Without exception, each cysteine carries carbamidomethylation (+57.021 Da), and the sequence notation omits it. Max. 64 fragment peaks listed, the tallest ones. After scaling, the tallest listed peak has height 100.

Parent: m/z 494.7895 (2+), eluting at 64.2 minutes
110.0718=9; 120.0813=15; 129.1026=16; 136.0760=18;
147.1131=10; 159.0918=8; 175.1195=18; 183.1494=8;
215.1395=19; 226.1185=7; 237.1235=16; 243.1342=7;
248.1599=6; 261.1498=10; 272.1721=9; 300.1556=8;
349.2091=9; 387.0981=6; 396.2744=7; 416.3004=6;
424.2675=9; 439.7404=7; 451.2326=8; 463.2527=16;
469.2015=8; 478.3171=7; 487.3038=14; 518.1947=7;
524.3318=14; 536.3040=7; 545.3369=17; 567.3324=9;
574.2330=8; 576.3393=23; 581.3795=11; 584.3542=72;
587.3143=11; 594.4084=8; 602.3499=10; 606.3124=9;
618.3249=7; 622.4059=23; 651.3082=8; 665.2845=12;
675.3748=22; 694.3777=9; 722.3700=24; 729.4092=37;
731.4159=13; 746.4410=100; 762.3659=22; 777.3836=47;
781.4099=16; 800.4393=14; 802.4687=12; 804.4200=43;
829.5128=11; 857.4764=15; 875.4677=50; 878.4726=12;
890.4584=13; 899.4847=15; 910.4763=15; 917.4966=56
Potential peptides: {"LEGLLNTTK": 0.99}
Calculated mass: 987.5601 Da
Bonds covered: 7 of 8
Neutral mass: 987.564 Da
Stretches of unproven order: L1-E2
Fragment assignments:
110.0718=9 ?; 120.0813=15 ?; 129.1026=16 y1-H2O; 136.0760=18 ?;
147.1131=10 y1; 159.0918=8 ?; 175.1195=18 ?; 183.1494=8 ?;
215.1395=19 a2; 226.1185=7 ?; 237.1235=16 ?; 243.1342=7 b2;
248.1599=6 y2; 261.1498=10 ?; 272.1721=9 ?; 300.1556=8 b3;
349.2091=9 y3; 387.0981=6 ?; 396.2744=7 ?; 416.3004=6 ?;
424.2675=9 ?; 439.7404=7 ?; 451.2326=8 ?; 463.2527=16 y4;
469.2015=8 ?; 478.3171=7 ?; 487.3038=14 ?; 518.1947=7 ?;
524.3318=14 ?; 536.3040=7 ?; 545.3369=17 ?; 567.3324=9 ?;
574.2330=8 ?; 576.3393=23 y5; 581.3795=11 ?; 584.3542=72 ?;
587.3143=11 ?; 594.4084=8 ?; 602.3499=10 ?; 606.3124=9 ?;
618.3249=7 ?; 622.4059=23 ?; 651.3082=8 ?; 665.2845=12 ?;
675.3748=22 ?; 694.3777=9 ?; 722.3700=24 ?; 729.4092=37 y7-NH3;
731.4159=13 ?; 746.4410=100 y7; 762.3659=22 ?; 777.3836=47 ?;
781.4099=16 ?; 800.4393=14 ?; 802.4687=12 ?; 804.4200=43 ?;
829.5128=11 ?; 857.4764=15 y8-H2O; 875.4677=50 ?; 878.4726=12 ?;
890.4584=13 ?; 899.4847=15 ?; 910.4763=15 ?; 917.4966=56 ?

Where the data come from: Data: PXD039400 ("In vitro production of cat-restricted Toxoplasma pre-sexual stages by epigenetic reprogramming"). The study covers Homo sapiens and Toxoplasma gondii RH. Sample details: strain: RH AP2XII-1 mAID / AP2XI-2 mAID; material: infected human foreskin fibroblast cells; genotype: AP2XII-1 and AP2XI-2 conditional double knockdown (auxin-inducible degron); treatment: indole-3-acetic acid (AP2 depletion); time: 48 h; medium: DMEM with 10% fetal bovine serum. The protease here was trypsin. Instrument used: Q Exactive HF.